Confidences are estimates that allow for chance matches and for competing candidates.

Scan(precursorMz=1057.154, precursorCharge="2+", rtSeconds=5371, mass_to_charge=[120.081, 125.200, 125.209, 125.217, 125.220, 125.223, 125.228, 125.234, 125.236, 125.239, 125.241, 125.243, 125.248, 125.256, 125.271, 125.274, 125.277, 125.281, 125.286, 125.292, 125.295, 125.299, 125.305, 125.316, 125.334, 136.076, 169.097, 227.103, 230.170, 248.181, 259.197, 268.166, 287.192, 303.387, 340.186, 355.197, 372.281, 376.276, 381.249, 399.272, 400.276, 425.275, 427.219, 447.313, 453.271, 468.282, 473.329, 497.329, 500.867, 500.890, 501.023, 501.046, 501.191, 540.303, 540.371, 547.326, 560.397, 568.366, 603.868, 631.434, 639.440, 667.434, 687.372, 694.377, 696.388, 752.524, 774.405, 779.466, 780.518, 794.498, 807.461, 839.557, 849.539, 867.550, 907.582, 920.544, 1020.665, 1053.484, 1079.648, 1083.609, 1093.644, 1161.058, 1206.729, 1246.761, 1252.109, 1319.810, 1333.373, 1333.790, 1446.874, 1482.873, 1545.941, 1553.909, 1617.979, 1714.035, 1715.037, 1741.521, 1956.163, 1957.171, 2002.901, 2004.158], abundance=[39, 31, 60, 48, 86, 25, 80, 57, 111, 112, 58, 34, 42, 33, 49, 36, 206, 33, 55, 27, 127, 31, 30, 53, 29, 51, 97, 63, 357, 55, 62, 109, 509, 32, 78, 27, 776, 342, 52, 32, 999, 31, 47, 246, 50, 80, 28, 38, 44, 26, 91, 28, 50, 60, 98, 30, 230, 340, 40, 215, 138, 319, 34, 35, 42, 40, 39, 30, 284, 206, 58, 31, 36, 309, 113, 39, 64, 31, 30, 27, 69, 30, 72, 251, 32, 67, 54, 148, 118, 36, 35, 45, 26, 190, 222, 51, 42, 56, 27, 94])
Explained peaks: {"136.076": "imm Y", "169.097": "PA internal", "227.103": "PE internal", "230.170": "tag ion", "259.197": "a1", "268.166": "PAV internal", "287.192": "b1", "340.186": "PEL internal", "372.281": "a2", "376.276": "y1", "381.249": "IPAV internal", "400.276": "b2", "427.219": "LSPE internal", "447.313": "y2", "453.271": "PELL internal", "468.282": "PAVLS internal", "497.329": "b3", "540.371": "a4", "560.397": "y3", "568.366": "b4", "631.434": "y4", "639.440": "a5", "667.434": "b5", "687.372": "PELLYA internal", "752.524": "a6", "780.518": "b6", "794.498": "y5", "839.557": "a7", "849.539": "b7-H2O", "867.550": "b7", "907.582": "y6", "1020.665": "y7", "1093.644": "b9", "1206.729": "b10", "1246.761": "y9", "1319.810": "b11", "1333.790": "y10", "1446.874": "y11", "1482.873": "b12", "1545.941": "y12", "1553.909": "b13", "1714.035": "y14", "1715.037": "y14 isotope"}
Rank 1: (tmt)-GIPAVLSPELLYALAK(tmt) (confident)
Theoretical neutral mass: 2112.2964 Da | Share of listed intensity explained: 73% | Neutral mass: 2112.293 Da

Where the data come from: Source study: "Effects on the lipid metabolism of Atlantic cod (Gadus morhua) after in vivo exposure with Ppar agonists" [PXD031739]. The sample under study is from Gadus morhua. Sample conditions: material: liver. The proteins underwent trypsin digestion. Mass spectrometer Q Exactive, fragmentation HCD.